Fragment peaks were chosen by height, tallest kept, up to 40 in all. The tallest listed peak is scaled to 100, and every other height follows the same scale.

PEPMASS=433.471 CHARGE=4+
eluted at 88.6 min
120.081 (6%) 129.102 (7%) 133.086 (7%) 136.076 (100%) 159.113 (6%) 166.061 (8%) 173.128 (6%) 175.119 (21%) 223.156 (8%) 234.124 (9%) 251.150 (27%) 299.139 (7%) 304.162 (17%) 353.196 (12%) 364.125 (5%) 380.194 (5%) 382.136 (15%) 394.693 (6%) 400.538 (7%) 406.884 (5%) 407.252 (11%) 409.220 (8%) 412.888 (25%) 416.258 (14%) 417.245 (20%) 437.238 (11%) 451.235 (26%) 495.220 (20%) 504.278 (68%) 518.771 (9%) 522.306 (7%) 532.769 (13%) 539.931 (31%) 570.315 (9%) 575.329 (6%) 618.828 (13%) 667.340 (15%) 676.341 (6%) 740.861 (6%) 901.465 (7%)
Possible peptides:
* LHEDIRHYYSLER - almost certain, 99%
Monoisotopic mass: 1729.8536 Da; Share of listed intensity explained: 77%; Backbone bonds with an ion: 10 of 12; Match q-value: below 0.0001; Precursor neutral mass: 1729.855 Da
Fragment annotation: Y immonium (136.076); y4 (504.278); y12 3+ (539.931); b2 (251.150); b7 2+ (451.235); y9 3+ (412.888); y1 (175.119); b4 (495.220); y3 (417.245); y2 (304.162); internal-HED (382.136); y5 (667.340); b8 2+ (532.769); y9 2+ (618.828); internal-IRH (407.252); internal-IRHY (570.315); a2 (223.156); b7 (901.465); y11 2+ (740.861); y10 2+ (676.341); b3 (380.194); internal-HED-H2O (364.125)

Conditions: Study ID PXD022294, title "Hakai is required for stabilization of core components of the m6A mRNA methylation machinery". Material from Drosophila melanogaster was analysed. Conditions of this sample: strain: S2R+; material: cells; genotype: control knockdown (lacZ dsRNA). Cleavage enzyme: trypsin. The instrument in this experiment was Q Exactive Plus; ions were fragmented by HCD.